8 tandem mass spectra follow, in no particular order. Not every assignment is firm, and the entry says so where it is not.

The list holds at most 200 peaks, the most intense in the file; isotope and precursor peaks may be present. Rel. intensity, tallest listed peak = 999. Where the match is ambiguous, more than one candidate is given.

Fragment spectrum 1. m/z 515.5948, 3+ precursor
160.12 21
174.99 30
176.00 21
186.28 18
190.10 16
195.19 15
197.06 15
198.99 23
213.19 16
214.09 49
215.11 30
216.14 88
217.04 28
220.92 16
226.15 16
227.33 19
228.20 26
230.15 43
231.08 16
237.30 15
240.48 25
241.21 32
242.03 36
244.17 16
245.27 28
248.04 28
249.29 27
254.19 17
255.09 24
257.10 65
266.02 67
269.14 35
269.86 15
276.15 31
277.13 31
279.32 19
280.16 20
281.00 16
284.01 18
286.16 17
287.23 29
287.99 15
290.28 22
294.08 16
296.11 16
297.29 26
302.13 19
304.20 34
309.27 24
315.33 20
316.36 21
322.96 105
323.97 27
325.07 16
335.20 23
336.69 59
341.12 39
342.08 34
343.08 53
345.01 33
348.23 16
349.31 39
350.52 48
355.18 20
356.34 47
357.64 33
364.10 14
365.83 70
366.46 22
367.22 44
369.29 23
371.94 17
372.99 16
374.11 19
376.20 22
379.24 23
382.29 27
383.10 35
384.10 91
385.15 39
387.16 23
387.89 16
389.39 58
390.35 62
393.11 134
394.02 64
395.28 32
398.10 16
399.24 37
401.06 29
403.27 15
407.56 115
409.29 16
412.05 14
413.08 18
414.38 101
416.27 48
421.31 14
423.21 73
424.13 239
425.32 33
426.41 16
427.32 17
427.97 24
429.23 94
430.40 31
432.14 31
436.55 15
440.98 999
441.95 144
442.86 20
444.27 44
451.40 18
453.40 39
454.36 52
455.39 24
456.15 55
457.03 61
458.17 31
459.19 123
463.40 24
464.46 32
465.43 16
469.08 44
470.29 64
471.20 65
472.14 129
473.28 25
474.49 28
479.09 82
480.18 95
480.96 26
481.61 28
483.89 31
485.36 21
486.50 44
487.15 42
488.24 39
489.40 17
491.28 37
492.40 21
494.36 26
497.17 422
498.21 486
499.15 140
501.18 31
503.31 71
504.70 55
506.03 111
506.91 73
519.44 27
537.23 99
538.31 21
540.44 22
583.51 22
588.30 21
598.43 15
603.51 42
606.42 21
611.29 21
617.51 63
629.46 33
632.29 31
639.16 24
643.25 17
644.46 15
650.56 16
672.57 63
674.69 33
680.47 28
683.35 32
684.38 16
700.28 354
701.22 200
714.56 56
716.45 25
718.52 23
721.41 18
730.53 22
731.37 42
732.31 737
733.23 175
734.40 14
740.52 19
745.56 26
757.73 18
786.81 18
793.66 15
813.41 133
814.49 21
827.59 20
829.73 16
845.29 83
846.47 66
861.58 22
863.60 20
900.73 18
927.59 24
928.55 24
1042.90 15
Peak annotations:
- 732.31: y(6)
- 700.28: b(6)
- 424.13: b(4)
- 701.22: b(6) isotope
- 733.23: y(6) isotope
- 813.41: b(7)
- 407.56: b(7) 2+
- 322.96: b(3)
- 414.38: y(7)-H2O 2+
- 537.23: b(5)
- 845.29: y(7)
- 503.31: y(4)
- 425.32: b(4) isotope
- 276.15: y(2)
- 538.31: b(5) isotope
- 814.49: b(7) isotope
Top candidate: ANHTIYIN(+0.98)NLNEK 80%; else ANHTIYINN(+0.98)LNEK 20%
Species: Mus musculus

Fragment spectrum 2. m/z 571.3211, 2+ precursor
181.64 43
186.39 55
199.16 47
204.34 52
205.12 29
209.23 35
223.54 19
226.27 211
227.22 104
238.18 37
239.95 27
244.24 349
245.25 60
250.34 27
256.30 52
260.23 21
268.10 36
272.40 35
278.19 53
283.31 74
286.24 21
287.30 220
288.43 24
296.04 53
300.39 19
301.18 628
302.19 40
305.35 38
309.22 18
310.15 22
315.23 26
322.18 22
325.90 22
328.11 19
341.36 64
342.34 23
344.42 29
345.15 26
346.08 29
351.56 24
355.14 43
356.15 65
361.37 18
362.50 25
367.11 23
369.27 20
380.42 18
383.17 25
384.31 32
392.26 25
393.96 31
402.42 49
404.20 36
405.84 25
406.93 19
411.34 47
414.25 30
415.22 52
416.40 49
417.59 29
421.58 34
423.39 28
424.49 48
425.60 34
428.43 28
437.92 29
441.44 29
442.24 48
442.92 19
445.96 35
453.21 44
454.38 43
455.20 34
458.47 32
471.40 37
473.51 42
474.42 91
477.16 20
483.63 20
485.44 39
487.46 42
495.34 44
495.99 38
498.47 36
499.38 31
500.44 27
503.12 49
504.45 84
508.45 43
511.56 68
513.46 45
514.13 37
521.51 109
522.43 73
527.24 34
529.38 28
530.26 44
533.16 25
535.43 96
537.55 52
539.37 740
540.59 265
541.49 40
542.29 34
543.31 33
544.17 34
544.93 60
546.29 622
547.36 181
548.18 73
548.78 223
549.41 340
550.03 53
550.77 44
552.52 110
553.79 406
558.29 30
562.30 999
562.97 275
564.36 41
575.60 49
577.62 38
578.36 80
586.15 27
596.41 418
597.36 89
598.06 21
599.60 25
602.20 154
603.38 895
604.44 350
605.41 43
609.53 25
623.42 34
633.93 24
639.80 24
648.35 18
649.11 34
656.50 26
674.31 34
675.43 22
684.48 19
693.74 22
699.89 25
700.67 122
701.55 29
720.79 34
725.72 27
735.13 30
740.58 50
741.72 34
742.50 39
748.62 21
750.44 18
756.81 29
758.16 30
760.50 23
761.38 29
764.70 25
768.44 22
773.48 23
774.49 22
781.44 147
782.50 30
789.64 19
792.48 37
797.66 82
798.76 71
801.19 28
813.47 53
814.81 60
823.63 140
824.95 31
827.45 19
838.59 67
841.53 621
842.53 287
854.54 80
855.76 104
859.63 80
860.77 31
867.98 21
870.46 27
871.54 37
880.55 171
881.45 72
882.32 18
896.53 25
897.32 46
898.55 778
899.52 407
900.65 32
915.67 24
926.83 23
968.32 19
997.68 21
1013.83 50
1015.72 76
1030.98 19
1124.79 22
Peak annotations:
- 562.30: precursor-H2O 2+
- 603.38: b(4)
- 898.55: b(7)
- 539.37: y(5)
- 899.52: b(7) isotope
- 604.44: b(4) isotope
- 244.24: y(2)
- 226.27: y(2)-H2O
- 880.55: b(7)-H2O
- 781.44: y(7)
- 474.42: b(3)
- 782.50: y(7) isotope
Top candidate: (+57.02)-FRLEPPTPK 40%

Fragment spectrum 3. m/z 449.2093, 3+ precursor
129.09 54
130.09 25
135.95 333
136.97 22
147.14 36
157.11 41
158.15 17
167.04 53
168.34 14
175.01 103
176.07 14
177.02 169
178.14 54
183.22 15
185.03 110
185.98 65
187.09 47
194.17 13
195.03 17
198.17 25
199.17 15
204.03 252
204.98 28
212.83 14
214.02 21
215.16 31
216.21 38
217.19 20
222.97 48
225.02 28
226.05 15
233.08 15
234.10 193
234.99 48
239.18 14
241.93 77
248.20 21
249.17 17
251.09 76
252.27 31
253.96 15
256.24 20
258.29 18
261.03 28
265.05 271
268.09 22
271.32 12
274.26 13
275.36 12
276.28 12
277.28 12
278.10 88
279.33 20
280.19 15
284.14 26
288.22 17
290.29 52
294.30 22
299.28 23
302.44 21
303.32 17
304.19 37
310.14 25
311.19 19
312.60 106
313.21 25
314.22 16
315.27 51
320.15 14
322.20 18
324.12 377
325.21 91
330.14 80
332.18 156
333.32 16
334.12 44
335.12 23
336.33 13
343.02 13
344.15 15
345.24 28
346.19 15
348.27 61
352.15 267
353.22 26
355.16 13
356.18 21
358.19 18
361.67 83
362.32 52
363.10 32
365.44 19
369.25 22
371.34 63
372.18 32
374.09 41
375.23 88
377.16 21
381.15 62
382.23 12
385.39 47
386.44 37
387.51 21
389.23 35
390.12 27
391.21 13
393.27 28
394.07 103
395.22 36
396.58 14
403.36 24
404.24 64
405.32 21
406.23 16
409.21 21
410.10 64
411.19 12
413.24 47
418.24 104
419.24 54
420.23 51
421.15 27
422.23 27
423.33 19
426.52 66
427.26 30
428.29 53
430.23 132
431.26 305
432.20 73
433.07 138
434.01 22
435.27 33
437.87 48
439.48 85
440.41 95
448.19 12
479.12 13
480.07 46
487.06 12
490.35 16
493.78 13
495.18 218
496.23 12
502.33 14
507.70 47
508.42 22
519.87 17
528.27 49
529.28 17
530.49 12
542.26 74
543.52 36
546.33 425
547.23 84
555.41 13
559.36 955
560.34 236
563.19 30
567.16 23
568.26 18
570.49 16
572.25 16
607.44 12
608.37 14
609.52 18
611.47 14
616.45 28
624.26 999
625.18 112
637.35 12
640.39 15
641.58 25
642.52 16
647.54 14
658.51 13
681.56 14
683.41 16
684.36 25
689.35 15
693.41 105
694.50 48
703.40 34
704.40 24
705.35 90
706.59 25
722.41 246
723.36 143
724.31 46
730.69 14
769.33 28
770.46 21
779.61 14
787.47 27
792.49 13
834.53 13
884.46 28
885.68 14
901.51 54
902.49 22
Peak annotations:
- 624.26: b(5)
- 559.36: y(5)
- 135.95: imm Y
- 204.03: y(2)
- 722.41: y(6)
- 560.34: y(5) isotope
- 495.18: b(4)
- 234.10: b(2)-H2O
- 332.18: y(3)
- 723.36: y(6) isotope
- 625.18: b(5) isotope
- 312.60: b(5) 2+
- 394.07: b(6) 2+
- 705.35: y(6)-NH3
- 361.67: y(6) 2+
- 381.15: b(3)
- 147.14: y(1)
- 382.23: b(3) isotope
- 496.23: b(4) isotope
Top candidate: (+57.02)-HGENEYNLQGK 70%

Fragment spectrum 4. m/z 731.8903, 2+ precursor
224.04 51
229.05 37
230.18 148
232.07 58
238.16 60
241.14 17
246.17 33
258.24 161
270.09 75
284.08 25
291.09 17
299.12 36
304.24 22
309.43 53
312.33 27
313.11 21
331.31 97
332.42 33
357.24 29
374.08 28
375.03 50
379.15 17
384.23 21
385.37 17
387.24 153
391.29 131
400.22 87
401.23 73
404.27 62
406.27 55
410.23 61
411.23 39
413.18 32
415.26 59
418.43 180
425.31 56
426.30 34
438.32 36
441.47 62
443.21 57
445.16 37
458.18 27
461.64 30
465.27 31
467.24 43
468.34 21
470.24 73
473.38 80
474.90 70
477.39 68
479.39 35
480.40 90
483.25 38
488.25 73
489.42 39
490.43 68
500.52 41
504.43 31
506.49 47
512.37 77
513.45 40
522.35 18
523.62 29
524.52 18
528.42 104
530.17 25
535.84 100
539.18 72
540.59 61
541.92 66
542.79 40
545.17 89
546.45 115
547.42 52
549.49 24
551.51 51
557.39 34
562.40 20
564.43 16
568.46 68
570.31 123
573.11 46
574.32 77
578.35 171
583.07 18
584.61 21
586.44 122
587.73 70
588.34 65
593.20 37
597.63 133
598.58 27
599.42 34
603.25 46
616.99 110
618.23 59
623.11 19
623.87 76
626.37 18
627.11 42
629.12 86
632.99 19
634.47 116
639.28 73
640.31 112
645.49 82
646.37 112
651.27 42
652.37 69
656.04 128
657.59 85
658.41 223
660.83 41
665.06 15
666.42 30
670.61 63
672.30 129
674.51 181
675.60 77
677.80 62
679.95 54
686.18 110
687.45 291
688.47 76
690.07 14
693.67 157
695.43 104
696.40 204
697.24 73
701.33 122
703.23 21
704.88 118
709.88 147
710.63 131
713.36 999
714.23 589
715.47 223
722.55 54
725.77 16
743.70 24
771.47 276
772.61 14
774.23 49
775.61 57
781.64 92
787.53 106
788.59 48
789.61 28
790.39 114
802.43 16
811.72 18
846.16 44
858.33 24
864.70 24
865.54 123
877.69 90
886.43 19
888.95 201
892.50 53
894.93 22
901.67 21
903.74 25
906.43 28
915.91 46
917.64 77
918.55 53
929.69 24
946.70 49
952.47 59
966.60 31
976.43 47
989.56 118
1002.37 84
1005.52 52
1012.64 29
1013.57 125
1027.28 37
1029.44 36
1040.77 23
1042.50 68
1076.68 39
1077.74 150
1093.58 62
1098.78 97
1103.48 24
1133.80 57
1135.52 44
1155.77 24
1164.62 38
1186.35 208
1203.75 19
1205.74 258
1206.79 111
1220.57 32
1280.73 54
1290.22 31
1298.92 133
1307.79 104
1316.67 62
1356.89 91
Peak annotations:
- 771.47: b(7)-H2O
- 1205.74: y(11)
- 658.41: b(6)-H2O
- 674.51: y(6)
- 418.43: y(4)
- 258.24: b(2)
- 387.24: b(3)
- 230.18: a(2)
- 989.56: y(9)
- 546.45: y(5)
- 1206.79: y(11) isotope
- 787.53: y(7)
- 528.42: y(5)-H2O
- 331.31: y(3)
- 675.60: y(6) isotope
- 917.64: b(8)
- 918.55: b(8) isotope
- 788.59: y(7) isotope
- 1076.68: y(10)
- 557.39: b(5)-H2O
- 772.61: b(7)-H2O isotope
Top candidate: (+57.02)-SLESTTLQQSALK 60%

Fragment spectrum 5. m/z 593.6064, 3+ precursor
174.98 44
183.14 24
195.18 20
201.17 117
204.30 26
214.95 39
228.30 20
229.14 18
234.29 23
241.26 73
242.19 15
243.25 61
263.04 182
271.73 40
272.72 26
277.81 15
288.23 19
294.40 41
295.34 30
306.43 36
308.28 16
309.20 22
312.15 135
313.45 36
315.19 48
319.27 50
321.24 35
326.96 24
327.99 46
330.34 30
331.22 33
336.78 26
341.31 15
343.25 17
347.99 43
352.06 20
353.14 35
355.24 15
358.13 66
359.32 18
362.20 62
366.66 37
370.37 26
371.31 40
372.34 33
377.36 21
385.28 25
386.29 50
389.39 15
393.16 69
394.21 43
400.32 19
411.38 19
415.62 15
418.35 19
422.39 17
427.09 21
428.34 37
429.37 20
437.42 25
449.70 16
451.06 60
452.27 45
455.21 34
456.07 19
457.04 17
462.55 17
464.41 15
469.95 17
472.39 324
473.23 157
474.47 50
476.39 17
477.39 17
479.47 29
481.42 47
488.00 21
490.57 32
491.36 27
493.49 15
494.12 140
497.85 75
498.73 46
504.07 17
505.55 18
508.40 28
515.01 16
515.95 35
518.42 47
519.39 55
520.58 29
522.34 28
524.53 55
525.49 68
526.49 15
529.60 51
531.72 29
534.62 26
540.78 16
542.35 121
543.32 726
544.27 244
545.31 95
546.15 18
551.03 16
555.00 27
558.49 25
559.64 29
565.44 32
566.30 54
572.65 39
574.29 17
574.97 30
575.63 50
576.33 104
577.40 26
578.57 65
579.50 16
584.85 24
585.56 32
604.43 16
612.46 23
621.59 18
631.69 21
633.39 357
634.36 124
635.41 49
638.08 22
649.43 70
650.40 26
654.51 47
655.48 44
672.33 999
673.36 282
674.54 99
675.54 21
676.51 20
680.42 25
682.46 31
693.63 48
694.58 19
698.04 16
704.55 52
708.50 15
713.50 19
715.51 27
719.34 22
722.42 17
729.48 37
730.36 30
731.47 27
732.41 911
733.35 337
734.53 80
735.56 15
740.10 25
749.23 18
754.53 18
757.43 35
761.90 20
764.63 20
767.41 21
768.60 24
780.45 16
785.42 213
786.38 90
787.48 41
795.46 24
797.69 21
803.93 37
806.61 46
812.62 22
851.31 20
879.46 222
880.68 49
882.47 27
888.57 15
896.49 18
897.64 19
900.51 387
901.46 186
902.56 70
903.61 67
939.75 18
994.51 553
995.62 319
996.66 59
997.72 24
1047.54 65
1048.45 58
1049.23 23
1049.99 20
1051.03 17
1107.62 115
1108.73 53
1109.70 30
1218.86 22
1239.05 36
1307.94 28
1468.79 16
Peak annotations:
- 672.33: y(5)
- 732.41: b(6)
- 543.32: y(4)
- 994.51: b(8)
- 900.51: y(7)
- 633.39: b(5)
- 733.35: b(6) isotope
- 472.39: y(3)
- 995.62: b(8) isotope
- 673.36: y(5) isotope
- 544.27: y(4) isotope
- 879.46: b(7)
- 785.42: y(6)
- 901.46: y(7) isotope
- 312.15: y(2)
- 634.36: b(5) isotope
- 1107.62: b(9)
- 786.38: y(6) isotope
- 1047.54: y(8)
- 1108.73: b(9) isotope
- 386.29: b(3)
- 315.19: b(2)
- 767.41: y(6)-H2O
Top candidate: (+57.02)-TRASC(+57.02)VFDIEAC(+57.02)HR 75%

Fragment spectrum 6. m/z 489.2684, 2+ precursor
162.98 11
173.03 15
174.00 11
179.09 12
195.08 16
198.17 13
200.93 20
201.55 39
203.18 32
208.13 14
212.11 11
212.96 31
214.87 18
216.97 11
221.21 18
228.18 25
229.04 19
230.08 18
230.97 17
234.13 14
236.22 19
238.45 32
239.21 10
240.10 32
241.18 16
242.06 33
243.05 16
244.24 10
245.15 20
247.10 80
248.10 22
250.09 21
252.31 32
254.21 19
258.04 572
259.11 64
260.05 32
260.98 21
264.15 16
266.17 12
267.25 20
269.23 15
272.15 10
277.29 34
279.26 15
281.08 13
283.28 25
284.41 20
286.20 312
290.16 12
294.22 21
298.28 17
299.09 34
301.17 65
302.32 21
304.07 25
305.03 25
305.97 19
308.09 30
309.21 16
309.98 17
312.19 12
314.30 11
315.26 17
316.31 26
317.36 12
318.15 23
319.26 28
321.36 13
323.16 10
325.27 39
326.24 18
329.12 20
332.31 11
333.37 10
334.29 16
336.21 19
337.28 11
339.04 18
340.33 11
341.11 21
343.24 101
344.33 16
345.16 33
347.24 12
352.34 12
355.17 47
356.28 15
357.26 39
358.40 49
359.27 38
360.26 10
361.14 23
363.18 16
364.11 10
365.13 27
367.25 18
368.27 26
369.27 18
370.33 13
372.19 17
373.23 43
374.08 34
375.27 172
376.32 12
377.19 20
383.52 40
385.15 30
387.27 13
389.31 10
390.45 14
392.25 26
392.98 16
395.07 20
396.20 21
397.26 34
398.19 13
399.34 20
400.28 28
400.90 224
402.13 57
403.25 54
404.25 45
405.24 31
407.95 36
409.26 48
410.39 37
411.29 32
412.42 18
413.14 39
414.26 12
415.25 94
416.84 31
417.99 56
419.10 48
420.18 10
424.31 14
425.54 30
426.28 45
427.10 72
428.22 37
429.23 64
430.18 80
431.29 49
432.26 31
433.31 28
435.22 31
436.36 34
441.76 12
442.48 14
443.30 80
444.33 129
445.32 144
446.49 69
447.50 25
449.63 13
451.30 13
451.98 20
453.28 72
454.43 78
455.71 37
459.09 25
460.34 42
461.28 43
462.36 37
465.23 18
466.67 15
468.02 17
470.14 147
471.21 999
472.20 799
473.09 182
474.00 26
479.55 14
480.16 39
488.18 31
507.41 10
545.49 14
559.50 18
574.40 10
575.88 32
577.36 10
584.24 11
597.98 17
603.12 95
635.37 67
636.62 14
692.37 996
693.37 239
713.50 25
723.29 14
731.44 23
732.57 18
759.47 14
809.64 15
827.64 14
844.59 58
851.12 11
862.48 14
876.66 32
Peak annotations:
- 471.21: y(4)-NH3
- 692.37: y(6)
- 258.04: a(2)
- 286.20: b(2)
- 693.37: y(6) isotope
- 375.27: y(3)
- 343.24: b(3)
- 603.12: b(5)
- 247.10: y(2)
- 635.37: y(5)
- 844.59: b(7)
- 731.44: b(6)
- 376.32: y(3) isotope
Top candidate: (+57.02)-DIGFIKLD 65%

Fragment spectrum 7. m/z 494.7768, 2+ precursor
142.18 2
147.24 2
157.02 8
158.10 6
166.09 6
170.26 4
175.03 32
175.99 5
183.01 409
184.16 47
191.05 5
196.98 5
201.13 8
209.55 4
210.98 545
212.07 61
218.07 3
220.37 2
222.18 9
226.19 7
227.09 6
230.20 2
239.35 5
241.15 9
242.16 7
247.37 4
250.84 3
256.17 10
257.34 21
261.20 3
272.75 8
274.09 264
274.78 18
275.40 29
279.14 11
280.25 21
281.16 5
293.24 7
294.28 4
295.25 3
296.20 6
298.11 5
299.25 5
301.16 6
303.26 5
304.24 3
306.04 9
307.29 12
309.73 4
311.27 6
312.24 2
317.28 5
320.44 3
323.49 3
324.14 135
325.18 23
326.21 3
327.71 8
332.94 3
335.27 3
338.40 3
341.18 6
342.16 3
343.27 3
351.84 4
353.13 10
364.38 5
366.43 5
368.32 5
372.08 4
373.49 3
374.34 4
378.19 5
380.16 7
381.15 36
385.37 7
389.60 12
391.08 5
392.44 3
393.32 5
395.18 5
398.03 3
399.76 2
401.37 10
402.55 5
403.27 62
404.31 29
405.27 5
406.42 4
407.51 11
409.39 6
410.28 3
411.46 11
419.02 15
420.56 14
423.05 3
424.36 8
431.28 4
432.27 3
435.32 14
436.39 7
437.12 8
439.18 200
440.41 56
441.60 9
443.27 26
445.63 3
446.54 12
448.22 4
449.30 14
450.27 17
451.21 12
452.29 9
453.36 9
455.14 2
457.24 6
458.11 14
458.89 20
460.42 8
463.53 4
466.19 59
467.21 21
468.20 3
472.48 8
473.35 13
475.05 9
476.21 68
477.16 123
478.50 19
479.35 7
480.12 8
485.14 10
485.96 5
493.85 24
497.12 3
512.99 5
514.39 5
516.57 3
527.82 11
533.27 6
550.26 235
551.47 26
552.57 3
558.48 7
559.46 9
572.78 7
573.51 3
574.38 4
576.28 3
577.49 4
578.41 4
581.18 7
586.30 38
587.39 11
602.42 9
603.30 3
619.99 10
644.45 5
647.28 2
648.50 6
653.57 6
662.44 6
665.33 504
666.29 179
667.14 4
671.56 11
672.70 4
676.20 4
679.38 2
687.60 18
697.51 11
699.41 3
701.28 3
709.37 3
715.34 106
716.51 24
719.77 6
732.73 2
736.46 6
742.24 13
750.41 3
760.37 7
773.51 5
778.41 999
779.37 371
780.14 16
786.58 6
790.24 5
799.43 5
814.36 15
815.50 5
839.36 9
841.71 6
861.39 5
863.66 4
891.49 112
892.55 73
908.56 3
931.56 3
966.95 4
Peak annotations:
- 778.41: y(6)
- 210.98: b(2)
- 665.33: y(5)
- 183.01: a(2)
- 779.37: y(6) isotope
- 274.09: y(2)
- 550.26: y(4)
- 439.18: b(4)
- 666.29: y(5) isotope
- 324.14: b(3)
- 891.49: y(7)
- 715.34: b(6)
- 892.55: y(7) isotope
- 403.27: y(3)
- 586.30: b(5)
- 175.03: y(1)
- 716.51: b(6) isotope
- 587.39: b(5) isotope
Top candidate: PLIDFEVR 99%
Molecular formula: C46H73N11O13
Species: Mus musculus

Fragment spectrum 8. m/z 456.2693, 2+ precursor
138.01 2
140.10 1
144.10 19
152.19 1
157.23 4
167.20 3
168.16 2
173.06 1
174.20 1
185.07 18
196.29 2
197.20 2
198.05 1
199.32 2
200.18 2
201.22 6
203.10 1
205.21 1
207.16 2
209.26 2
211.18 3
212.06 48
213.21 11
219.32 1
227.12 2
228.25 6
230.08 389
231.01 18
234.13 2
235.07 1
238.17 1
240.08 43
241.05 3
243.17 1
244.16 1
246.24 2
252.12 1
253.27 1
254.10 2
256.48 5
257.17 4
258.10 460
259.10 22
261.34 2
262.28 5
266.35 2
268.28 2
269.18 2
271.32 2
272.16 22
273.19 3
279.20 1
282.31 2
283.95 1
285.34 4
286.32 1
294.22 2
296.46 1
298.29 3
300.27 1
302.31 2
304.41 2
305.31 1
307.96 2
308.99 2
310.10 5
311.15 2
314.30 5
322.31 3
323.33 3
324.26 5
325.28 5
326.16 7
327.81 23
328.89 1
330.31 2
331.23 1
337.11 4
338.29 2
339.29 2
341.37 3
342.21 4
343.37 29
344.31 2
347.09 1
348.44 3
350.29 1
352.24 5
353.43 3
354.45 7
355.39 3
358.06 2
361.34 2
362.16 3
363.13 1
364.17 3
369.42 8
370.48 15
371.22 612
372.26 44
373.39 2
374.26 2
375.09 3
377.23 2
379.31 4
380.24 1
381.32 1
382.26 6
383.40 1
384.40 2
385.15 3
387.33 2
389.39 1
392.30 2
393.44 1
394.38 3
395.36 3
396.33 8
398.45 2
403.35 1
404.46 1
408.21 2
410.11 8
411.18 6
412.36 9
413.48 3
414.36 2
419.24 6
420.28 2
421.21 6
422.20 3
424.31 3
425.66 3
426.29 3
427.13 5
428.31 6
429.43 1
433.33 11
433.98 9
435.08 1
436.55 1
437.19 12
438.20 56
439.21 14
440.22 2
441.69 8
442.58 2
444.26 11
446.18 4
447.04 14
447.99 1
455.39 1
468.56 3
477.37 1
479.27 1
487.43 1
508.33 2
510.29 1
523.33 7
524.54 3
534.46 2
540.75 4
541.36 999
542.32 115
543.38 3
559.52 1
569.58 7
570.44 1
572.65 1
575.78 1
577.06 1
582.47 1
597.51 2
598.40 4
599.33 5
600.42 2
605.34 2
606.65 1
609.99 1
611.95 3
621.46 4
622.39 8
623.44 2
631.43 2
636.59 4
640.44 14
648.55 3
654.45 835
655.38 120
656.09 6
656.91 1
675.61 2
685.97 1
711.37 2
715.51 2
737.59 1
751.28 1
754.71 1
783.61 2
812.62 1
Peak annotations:
- 541.36: y(5)
- 654.45: y(6)
- 371.22: b(3)
- 258.10: b(2)
- 230.08: a(2)
- 655.38: y(6) isotope
- 542.32: y(5) isotope
- 372.26: b(3) isotope
- 240.08: b(2)-H2O
- 327.81: y(6) 2+
- 272.16: y(2)
Top candidate: (+57.02)-SILPTAPR 65%

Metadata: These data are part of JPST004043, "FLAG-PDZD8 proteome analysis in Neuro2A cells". Species sampled: Mus musculus. Digestion: trypsin. MS instrument: LTQ Orbitrap. Low-resolution MS/MS; allow 0.5 m/z on fragment masses.